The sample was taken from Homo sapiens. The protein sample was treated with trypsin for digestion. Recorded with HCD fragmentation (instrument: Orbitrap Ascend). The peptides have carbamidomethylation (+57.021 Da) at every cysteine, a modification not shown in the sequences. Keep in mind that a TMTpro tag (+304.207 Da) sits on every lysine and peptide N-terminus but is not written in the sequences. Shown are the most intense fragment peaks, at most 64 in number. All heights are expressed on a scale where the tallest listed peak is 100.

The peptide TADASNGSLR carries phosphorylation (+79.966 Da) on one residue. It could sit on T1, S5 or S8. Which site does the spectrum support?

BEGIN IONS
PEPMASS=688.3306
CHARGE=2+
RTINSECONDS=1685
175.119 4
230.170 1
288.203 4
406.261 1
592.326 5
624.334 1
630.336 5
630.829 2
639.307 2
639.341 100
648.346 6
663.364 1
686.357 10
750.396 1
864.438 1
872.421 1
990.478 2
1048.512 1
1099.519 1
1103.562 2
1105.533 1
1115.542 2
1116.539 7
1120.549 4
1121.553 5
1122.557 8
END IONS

The modification is located at S8, i.e. TADASNGS[+79.9663]LR. Judged by b5 at 750.396 and b6 at 864.438, the fit is to S8 and not to S5. A fit to b3 at 592.326, b5 at 750.396 and b6 at 864.438 is obtained with S8 and not with T1.

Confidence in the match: 99%
Ion assignments:
175.12 y1
288.20 y2
406.26 b1
592.33 b3
639.34 precursor-H3PO4 2+
663.36 b4
686.36 y7-H3PO4
750.40 b5
864.44 b6
872.42 y9-H3PO4
990.48 b8-H3PO4
1103.56 b9-H3PO4